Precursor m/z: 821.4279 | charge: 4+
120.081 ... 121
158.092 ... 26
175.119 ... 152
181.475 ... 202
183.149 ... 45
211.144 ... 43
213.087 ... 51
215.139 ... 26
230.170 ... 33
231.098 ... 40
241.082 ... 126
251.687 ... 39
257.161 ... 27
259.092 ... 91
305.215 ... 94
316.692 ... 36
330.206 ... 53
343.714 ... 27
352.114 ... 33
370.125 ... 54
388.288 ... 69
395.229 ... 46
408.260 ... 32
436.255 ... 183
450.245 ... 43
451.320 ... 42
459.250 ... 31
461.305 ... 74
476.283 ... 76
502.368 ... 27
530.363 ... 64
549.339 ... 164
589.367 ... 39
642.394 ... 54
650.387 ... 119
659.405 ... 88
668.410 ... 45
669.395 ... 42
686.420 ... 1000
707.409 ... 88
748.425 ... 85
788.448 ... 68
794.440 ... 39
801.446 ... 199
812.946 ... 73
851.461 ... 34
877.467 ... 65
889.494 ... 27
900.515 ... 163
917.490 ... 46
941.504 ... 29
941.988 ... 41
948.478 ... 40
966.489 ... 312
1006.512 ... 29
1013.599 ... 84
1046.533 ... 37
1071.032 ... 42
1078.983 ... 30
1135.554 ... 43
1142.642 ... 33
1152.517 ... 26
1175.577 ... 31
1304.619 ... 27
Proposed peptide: [+304.2071]-MLTGSGDPK[+304.2071]EEEEEELVDPLTTVR
Est. probability: 99%
Calculated mass: 3281.6834 Da | Error: -0.3 ppm | Bond coverage: 20 of 23 | Taxon: Mus musculus
Peak assignments:
| m/z | ion |
|---|---|
| 175.119 | y1 |
| 476.283 | y4 |
| 589.367 | y5 |
| 686.420 | y6 |
| 343.714 | y6++ |
| 801.446 | y7 |
| 900.515 | y8 |
| 1013.599 | y9 |
| 1142.642 | y10 |
| 436.255 | b1 |
| 549.339 | b2 |
| 650.387 | b3 |
| 707.409 | b4 |
| 794.440 | b5 |
| 851.461 | b6 |
| 966.489 | b7 |
| 748.425 | b9++ |
| 812.946 | b10++ |
| 877.467 | b11++ |
| 941.988 | b12++ |
| 1006.512 | b13++ |
| 1071.032 | b14++ |
| 1135.554 | b15++ |
| 158.092 | y1-NH3 |
| 257.161 | y2-NH3 |
| 668.410 | y6-H2O |
| 669.395 | y6-NH3 |
| 948.478 | b7-H2O |
| 408.260 | a1 |
| 183.149 | int. PL-CO |
| 211.144 | int. PL |
| 213.087 | int. DP |
| 215.139 | int. LT |
| 231.098 | int. EE-CO |
| 241.082 | int. EE-H2O |
| 259.092 | int. EE |
| 502.368 | int. PK[+304.2071]-CO |
| 530.363 | int. PK[+304.2071] |
| 659.405 | int. PK[+304.2071]E |
| 788.448 | int. PK[+304.2071]EE |
| 917.490 | int. PK[+304.2071]EEE |
| 1046.533 | int. PK[+304.2071]EEEE |
| 305.215 | tag ion |

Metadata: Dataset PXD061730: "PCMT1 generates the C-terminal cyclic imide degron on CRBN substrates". Species in the dataset: Homo sapiens and Mus musculus. The sample: run type: fraction series; material: hippocampus; tmt channels: wild type and Crbn knockout mice (4 each); fraction: 14. Digestion was done with trypsin. Fragment spectra were generated by HCD and measured on Orbitrap Eclipse.